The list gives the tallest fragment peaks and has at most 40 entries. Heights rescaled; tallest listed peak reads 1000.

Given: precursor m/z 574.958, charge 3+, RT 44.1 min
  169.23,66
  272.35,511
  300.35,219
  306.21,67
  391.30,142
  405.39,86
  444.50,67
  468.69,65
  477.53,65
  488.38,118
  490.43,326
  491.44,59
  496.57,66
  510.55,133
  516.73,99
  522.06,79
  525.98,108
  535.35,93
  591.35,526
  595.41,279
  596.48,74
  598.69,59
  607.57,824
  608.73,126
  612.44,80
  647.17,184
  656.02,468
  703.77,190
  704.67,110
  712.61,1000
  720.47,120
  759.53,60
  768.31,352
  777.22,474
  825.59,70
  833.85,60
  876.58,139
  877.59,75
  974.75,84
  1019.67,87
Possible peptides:
- (+57.02)-LELPHENELTVSER (80%)
- LE(+57.02)LPHENELTVSER (10%)
- none of these (10%)
Protein match: Period circadian protein (per, P07663)
Location: 574-587
Assigned peaks (first sequence):
mz,ion
712.61,y12(2+)
607.57,y10(2+)
591.35,y5
272.35,a2
777.22,y13(2+)
656.02,y11(2+)
490.43,y4
300.35,b2
703.77,y12-18(2+)
391.30,y3
510.55,b4 or b8(2+)
1019.67,b8
405.39,y10(3+)
491.44,y4+i
598.69,y10-18(2+)

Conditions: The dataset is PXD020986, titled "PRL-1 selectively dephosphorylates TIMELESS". The specimen is from Drosophila melanogaster. Sample conditions: strain: S2; material: cells, immunoprecipitated gel band. Digested with trypsin. Instrument = LTQ Orbitrap Elite; fragmentation = CID. Fragment masses are of low resolution, good to about 0.5 m/z.